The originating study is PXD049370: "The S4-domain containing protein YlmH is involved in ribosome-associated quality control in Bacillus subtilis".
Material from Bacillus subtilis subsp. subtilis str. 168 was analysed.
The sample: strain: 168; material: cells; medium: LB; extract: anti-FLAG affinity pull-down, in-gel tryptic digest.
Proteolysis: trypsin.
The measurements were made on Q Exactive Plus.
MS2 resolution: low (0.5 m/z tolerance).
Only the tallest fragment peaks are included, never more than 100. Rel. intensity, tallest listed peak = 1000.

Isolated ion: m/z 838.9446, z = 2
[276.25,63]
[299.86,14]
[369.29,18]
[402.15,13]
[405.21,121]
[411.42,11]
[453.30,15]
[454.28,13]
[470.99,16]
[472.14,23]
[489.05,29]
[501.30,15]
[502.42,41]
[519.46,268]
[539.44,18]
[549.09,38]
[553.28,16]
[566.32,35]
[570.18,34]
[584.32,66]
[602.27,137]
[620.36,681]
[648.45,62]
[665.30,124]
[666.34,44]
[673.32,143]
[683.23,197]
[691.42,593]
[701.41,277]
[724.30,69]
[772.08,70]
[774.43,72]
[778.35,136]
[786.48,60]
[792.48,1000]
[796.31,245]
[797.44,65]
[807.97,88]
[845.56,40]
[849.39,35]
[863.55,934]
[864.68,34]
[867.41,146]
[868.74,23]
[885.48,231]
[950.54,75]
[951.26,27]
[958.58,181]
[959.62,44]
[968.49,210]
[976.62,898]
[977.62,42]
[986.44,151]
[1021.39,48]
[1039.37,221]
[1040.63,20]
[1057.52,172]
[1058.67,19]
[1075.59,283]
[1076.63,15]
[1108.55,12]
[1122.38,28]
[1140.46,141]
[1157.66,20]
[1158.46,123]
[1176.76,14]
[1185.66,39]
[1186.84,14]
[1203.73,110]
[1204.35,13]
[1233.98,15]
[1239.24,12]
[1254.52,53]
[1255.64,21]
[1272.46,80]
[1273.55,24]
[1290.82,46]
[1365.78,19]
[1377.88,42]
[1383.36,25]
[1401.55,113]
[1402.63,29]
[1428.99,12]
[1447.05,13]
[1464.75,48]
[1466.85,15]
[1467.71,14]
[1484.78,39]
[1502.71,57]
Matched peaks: 276.25 y2 +TR; 405.21 y3 +E; 519.46 y4 +N; 620.36 y5 +T; 691.42 y6 +A; 792.48 y7 +T; 863.55 y8 +A; 976.62 y9 +L; 489.05 y9(2+); 1075.59 y10 +V; 1203.73 y11 +Q; 1290.82 y12 +S; 1377.88 y13 +S; 1464.75 y14 +S; 701.41 b7; 885.48 b9 +LA; 986.44 b10 +T; 1057.52 b11 +A; 1158.46 b12 +T; 1401.55 b14 +NE; 1502.71 b15 +T; 774.43 y7-H2O; 845.56 y8-H2O; 1185.66 y11-H2O; 584.32 b6-H2O; 683.23 b7-H2O; 796.31 b8-H2O; 867.41 b9-H2O; 968.49 b10-H2O; 1140.46 b12-H2O; 1484.78 b15-H2O; 786.48 a8; 673.32 a7 or y6-H2O; 958.58 y9-H2O or a10; 864.68 y8 M+1; 977.62 y9 M+1; 1076.63 y10 M+1; 1186.84 y11-H2O M+1; 1402.63 b14 M+1
Peptide candidates: {"VLSSSQVLATATNETR": 0.99}
Calculated mass: 1675.8741 Da
Precursor error: +0.3 ppm